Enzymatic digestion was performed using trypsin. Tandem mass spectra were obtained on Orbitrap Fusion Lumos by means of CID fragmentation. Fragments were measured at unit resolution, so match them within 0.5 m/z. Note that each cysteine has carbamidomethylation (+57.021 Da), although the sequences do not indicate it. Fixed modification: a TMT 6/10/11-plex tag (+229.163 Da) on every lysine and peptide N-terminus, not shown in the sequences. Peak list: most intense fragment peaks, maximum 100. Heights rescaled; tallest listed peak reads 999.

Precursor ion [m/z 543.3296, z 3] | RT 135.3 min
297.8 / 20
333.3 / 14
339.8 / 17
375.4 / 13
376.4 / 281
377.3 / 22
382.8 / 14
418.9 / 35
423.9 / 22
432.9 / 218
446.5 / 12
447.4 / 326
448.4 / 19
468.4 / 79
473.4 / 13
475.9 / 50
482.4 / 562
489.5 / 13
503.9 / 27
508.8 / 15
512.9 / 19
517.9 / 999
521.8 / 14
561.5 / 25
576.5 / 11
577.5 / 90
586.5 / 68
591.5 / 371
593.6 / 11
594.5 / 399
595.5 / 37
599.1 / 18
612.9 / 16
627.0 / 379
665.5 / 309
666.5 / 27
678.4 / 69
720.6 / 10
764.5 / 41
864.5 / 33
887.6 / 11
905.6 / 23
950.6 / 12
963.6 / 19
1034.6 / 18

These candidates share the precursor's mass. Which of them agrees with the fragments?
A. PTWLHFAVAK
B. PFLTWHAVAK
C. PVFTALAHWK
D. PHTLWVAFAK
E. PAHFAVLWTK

Answer: D

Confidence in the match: secure, 99%
Peak labels: 297.8 [y3 2+] | 376.4 [y1] | 377.3 [y1 iso1] | 423.9 [b5-H2O 2+] | 432.9 [b5 2+] | 447.4 [y2] | 448.4 [y2 iso1] | 475.9 [y6 2+] | 482.4 [b6 2+] | 517.9 [b7 2+] | 577.5 [y3-NH3] | 591.5 [b8 2+] | 594.5 [y3] | 595.5 [y3 iso1] | 627.0 [b9 2+] | 665.5 [y4] | 666.5 [y4 iso1] | 678.4 [b4] | 764.5 [y5] | 864.5 [b5] | 950.6 [y6] | 963.6 [b6] | 1034.6 [b7]